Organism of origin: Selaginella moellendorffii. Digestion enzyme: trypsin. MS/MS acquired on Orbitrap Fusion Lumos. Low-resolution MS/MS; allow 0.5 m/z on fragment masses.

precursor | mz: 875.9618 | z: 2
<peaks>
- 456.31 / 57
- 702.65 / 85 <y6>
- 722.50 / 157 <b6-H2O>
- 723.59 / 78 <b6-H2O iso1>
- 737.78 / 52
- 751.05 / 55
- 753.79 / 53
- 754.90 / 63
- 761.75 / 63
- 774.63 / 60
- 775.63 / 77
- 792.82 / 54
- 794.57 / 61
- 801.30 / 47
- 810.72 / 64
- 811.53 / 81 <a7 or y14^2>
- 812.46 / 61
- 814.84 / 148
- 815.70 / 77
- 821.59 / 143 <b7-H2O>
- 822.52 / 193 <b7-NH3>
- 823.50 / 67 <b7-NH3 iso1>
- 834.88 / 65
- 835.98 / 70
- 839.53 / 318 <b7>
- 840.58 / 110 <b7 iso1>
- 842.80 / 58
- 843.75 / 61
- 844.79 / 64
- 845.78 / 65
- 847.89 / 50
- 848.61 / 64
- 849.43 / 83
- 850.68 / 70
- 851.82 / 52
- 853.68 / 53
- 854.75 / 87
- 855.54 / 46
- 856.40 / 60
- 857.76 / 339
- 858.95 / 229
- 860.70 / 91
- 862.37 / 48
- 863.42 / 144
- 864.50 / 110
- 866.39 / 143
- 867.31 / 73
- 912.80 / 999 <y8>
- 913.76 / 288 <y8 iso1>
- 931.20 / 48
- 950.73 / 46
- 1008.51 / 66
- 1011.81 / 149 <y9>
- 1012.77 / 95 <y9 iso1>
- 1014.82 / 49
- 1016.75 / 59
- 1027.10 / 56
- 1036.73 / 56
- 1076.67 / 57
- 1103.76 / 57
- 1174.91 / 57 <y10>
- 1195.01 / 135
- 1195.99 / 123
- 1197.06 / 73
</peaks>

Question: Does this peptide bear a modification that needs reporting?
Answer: None.

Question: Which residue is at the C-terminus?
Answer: R, that is, arginine.

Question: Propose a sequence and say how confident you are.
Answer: EFGENYVPIGPLFLR (secure)